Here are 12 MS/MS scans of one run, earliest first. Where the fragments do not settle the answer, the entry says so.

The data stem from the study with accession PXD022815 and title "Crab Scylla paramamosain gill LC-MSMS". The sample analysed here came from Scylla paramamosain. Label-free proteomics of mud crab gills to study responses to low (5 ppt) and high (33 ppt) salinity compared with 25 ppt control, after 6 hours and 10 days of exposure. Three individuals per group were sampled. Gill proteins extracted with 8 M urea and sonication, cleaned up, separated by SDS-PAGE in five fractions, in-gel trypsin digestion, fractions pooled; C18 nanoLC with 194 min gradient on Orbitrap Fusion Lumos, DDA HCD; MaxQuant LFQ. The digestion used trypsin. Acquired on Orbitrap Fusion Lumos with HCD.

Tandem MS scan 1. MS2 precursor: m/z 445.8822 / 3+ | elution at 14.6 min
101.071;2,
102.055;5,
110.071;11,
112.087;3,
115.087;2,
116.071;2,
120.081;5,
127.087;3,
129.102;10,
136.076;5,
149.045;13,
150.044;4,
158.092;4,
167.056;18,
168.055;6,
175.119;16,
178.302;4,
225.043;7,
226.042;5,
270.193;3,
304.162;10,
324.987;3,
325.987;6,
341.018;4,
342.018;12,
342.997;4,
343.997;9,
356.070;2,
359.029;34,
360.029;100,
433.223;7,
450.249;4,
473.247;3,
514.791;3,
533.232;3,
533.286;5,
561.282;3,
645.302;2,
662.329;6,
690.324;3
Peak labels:
immonium Q 101.071
immonium E 102.055
immonium R-17 112.087
b2-17^2 127.087
y1-17 158.092
y1 175.119
b2 270.193
y2 304.162
b3 433.223
y4 533.232
a4 533.286
b4 561.282
a5 662.329
b5 690.324
Best match: RLM(diox)QELNDER 0.40
Neutral mass: 1334.625 Da

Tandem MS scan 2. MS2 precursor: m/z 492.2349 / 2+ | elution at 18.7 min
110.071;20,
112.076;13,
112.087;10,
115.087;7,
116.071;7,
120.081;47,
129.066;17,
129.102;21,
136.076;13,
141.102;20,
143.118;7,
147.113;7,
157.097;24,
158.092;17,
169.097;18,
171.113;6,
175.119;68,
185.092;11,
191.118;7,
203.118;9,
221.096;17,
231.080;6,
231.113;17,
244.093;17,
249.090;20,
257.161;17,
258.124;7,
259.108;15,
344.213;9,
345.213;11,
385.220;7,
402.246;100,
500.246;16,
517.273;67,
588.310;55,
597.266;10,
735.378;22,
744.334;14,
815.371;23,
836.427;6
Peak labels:
immonium R-17 112.087
immonium F 120.081
a2 141.102
y1-17 158.092
b2 169.097
y1 175.119
y5 597.266
y6 744.334
y7 815.371
Best match: APAFTM(diox)ASR 0.85
PTMs: dioxidation on M6; Molecular formula: C41H66N12O14S; Matched intensity: 28%; From protein: Outer dense fiber protein 3 (O3P69_017967, A0AAW0TJN6); Protein's organism: Scylla paramamosain; Neutral mass: 982.455 Da

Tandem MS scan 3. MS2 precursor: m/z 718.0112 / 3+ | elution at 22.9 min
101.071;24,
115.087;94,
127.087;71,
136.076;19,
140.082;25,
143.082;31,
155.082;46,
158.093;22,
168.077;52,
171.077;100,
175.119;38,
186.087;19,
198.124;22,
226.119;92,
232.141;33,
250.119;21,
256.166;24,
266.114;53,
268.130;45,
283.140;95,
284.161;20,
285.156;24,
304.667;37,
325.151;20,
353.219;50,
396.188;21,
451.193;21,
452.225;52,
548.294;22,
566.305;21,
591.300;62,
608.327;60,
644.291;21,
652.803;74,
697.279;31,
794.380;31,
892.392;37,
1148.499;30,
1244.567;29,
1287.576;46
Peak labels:
a1 101.071
int. GP-28 127.087
immonium Y 136.076
int. P(ox)G-28 143.082
int. GP 155.082
a2 158.093
b2-18 168.077
int. P(ox)G 171.077
y1 175.119
b2 186.087
int. PQ-28 198.124
int. PQ 226.119
y2 232.141
b3-17 266.114
int. GPP(ox) 268.130
b3 283.140
int. P(ox)GL 284.161
y5^2 304.667
int. GPP(ox)G 325.151
int. QGPP(ox) 396.188
b5-17 451.193
y5-17 591.300
y5 608.327
y12-17^2 644.291
y12^2 652.803
y15^2 794.380
y8-17 892.392
y12-17 1287.576
Best match: QGPQGPP(ox)GLP(ox)GPQGEDGYRGR 0.35
Neutral mass: 2151.012 Da

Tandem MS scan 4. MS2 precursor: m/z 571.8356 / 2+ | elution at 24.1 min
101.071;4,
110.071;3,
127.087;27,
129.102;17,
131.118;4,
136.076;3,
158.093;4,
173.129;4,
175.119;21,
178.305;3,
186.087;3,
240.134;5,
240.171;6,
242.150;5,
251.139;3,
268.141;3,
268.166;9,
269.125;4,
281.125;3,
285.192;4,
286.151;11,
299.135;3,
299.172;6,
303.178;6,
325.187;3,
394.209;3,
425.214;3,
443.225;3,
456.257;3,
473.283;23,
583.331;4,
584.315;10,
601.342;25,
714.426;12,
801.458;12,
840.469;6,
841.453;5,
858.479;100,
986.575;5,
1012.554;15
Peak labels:
immonium Q 101.071
y1-17 158.093
y1 175.119
int. QG 186.087
int. IQ 242.150
b2-17 268.166
b2 285.192
y2-17 286.151
int. IQG 299.172
y2 303.178
b3-17 325.187
y4-17 456.257
y4 473.283
y5-17 584.315
y5 601.342
y6 714.426
y7 801.458
y8-18 840.469
y8-17 841.453
y8 858.479
y9-17 1012.554
Best match: LK(carb)GSIQGIQR 0.65; else (carb)-LKGSIQGIQR 0.25
The doubt is over which residue is modified.
Neutral mass: 1141.657 Da

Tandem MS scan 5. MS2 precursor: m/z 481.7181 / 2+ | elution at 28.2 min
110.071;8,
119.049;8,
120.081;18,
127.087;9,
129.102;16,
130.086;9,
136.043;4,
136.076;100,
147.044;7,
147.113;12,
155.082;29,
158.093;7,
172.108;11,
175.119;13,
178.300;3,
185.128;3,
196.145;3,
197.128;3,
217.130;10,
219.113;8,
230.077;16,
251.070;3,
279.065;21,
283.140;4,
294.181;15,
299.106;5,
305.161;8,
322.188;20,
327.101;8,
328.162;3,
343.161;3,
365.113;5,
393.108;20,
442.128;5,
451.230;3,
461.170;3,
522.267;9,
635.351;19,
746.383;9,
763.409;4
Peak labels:
immonium F 120.081
y1-18 129.102
y1-17 130.086
immonium Y 136.076
y1 147.113
y2 294.181
a2 299.106
b2 327.101
int. DNI 343.161
int. M(diox)DN 393.108
b3 442.128
Best match: YM(diox)DNIFK 0.45
Neutral mass: 961.422 Da

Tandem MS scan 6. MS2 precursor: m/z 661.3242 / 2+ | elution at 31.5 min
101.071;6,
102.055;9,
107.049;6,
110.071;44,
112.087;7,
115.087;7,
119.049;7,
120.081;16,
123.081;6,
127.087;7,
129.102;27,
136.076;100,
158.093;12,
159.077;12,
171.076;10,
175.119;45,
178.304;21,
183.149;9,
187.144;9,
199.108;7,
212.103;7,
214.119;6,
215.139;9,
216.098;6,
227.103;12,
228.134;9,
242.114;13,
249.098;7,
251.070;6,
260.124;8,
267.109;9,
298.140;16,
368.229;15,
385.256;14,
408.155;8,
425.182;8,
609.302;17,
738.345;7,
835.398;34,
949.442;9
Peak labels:
immonium E 102.055
immonium R-17 112.087
y1-17 158.093
b2 159.077
y1 175.119
b3-18 242.114
b3 260.124
int. PEA 298.140
y3-17 408.155
y3 425.182
y5 609.302
y6 738.345
y7 835.398
y8 949.442
Best match: TGTLNPEALSM(diox)R 0.85
PTMs: dioxidation on M11; Molecular formula: C53H92N16O21S; Matched intensity: 35%; From protein: SMB domain-containing protein (O3P69_007354, A0AAW0V5N7); Protein's organism: Scylla paramamosain; Neutral mass: 1320.634 Da

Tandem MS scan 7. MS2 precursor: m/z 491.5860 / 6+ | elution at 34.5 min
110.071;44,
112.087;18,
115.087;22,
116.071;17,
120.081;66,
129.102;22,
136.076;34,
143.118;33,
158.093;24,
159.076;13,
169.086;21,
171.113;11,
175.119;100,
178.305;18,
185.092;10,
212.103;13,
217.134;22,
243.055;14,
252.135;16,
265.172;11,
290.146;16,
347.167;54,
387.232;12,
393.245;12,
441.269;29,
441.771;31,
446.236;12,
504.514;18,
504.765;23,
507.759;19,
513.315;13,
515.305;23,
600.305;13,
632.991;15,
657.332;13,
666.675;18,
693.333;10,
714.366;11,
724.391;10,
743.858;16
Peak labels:
immonium R-17 112.087
immonium F 120.081
immonium Y 136.076
y1-17 158.093
b2 159.076
y1 175.119
int. PN 212.103
int. PGP 252.135
y2 290.146
y3 347.167
y4 446.236
b9^2 507.759
b15^3 600.305
y6 657.332
b13^2 743.858
Best match: TGEYRPRPGPYPDRRPFPFPNVGDR as its M+1 isotope 0.90
PTMs: none; Molecular formula: C133H195N41O36; Matched intensity: 47%; From protein: Collagen IV NC1 domain-containing protein (O3P69_006572, A0AAW0U336); Protein's organism: Scylla paramamosain; Neutral mass: 2943.472 Da (M+1 peak)

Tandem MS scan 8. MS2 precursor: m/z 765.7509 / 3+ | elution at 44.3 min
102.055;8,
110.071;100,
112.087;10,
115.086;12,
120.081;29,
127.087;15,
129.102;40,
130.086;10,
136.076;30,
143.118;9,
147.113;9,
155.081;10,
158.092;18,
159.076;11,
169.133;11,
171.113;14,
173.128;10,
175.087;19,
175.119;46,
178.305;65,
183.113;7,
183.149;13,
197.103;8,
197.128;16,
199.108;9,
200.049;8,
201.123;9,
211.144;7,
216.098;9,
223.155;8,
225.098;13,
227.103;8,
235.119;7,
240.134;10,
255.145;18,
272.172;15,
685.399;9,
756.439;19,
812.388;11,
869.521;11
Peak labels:
immonium E 102.055
immonium H 110.071
immonium R-17 112.087
y1-17 158.092
b2 159.076
y1 175.119
b3-18 240.134
y2-17 255.145
y2 272.172
y6 685.399
y7 756.439
b8-64 812.388
y8 869.521
Best match: SAVAM(ox)ERDIIVSHLAVTNVPR as its M+1 isotope 0.80
Neutral mass: 2294.231 Da (M+1 peak)

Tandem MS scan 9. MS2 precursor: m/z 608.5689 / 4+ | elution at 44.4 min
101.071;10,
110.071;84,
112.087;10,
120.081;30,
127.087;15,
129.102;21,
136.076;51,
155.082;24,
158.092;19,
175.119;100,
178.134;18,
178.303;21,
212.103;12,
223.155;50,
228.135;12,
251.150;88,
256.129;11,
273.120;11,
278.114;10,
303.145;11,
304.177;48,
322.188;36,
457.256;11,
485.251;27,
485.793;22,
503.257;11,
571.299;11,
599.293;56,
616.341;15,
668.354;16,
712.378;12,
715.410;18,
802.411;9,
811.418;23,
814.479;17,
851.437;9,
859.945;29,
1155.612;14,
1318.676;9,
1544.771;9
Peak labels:
immonium Q 101.071
immonium H 110.071
immonium R-17 112.087
int. PG-28 127.087
immonium Y 136.076
int. PG 155.082
y1-17 158.092
y1 175.119
a2 223.155
int. NL 228.135
b2 251.150
int. PGT 256.129
y2-17 273.120
int. YN 278.114
b3-18 304.177
b3 322.188
a4 457.256
b4 485.251
y8^2 485.793
y4 503.257
a5 571.299
b5 599.293
y5 616.341
y11^2 668.354
b6 712.378
y6 715.410
y14-18^2 802.411
y14^2 811.418
y7 814.479
y15-17^2 851.437
y15^2 859.945
y10-17 1155.612
y11-17 1318.676
Best match: HLAYNLPGTQYSDRVVLNVDR as its M+1 isotope 0.99
PTMs: none; Molecular formula: C107H168N32O33; Matched intensity: 88%; From protein: Basement membrane-specific heparan sulfate proteoglycan core protein-like (O3P69_003489, A0AAW0UHW4); Protein's organism: Scylla paramamosain; Neutral mass: 2430.246 Da (M+1 peak)

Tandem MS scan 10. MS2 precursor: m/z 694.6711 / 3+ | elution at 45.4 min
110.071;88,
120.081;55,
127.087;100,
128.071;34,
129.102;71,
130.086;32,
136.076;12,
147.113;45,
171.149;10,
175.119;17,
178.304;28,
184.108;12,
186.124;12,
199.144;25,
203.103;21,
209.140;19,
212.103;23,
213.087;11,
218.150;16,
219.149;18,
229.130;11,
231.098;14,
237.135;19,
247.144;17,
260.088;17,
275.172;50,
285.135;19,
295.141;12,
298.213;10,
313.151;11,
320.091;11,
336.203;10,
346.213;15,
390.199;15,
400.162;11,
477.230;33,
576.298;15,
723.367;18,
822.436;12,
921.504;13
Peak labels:
immonium H 110.071
immonium F 120.081
y1-18 129.102
y1-17 130.086
y1 147.113
int. VV-28 171.149
int. VV 199.144
int. TE-28 203.103
int. HV-28 209.140
b2-17 212.103
int. TE-18 213.087
y2 218.150
int. VF-28 219.149
b2 229.130
int. TE 231.098
int. HV 237.135
int. VF 247.144
int. SDG 260.088
y3 275.172
int. FH 285.135
int. VVV 298.213
b3-17 313.151
int. GM(ox)D 320.091
int. HVV 336.203
int. VVF 346.213
y4 390.199
int. DFH 400.162
y5 477.230
y6 576.298
y7 723.367
y8 822.436
y9 921.504
Best match: GK(carb)TEGM(ox)DFHVVVFVSDGAK 0.60; else (carb)-GKTEGM(ox)DFHVVVFVSDGAK 0.30
The doubt is over which residue is modified.
From protein: Hemocyanin subunit 1 (A0A0U1ZVT9); Protein's organism: Scylla paramamosain; Neutral mass: 2080.991 Da

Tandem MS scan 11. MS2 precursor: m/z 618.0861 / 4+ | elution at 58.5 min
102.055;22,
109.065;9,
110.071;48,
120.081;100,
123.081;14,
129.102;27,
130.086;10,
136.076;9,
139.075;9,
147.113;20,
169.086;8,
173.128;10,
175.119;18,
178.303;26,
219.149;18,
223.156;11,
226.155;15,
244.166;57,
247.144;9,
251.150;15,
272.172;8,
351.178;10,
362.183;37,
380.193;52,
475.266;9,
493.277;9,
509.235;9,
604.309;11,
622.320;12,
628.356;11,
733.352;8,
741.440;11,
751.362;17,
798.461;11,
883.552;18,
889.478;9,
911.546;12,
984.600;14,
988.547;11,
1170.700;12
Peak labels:
a1 102.055
immonium H 110.071
immonium F 120.081
y1-18 129.102
y1-17 130.086
y1 147.113
int. LH-28 223.156
y2-18 226.155
y2 244.166
b4^2 247.144
int. LH 251.150
b3-18 362.183
b3 380.193
b4-18 475.266
b4 493.277
int. HIEE 509.235
b5-18 604.309
b5 622.320
int. PNRFL 628.356
b6-18 733.352
int. PNRFLI 741.440
b6 751.362
y8 984.600
Best match: ELHIEEFESSLGLPNRFLIPK as its M+1 isotope 0.90
PTMs: none; Molecular formula: C114H178N28O33; Matched intensity: 72%; From protein: Tyrosinase copper-binding domain-containing protein (O3P69_015327, A0AAW0T6A2); Protein's organism: Scylla paramamosain; Neutral mass: 2468.315 Da (M+1 peak)

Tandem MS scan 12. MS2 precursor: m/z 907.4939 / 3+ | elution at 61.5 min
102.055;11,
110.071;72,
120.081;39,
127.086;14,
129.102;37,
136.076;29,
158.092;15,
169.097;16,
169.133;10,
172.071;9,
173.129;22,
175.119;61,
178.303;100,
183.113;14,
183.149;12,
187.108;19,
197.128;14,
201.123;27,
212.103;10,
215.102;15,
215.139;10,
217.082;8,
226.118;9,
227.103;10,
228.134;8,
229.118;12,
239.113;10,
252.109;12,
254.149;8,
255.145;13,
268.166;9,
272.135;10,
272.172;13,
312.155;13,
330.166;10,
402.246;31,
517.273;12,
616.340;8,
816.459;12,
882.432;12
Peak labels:
immonium E 102.055
immonium H 110.071
y1-17 158.092
int. PV-28 169.133
int. NG 172.071
a2 173.129
y1 175.119
b2-18 183.113
int. VD-28 187.108
int. PV 197.128
b2 201.123
int. NP 212.103
int. VD 215.102
int. LT 215.139
int. SE 217.082
int. LN 228.134
int. EV 229.118
int. TH 239.113
int. HN 252.109
y2-17 272.135
b3-18 312.155
b3 330.166
y3 402.246
y4 517.273
y5 616.340
y7 816.459
b8 882.432
Best match: ISEVTTHNPVLTDIVNGLSLVDLNR as its M+1 isotope 0.90
PTMs: none; Molecular formula: C118H199N33O40; Matched intensity: 60%; Neutral mass: 2719.460 Da (M+1 peak)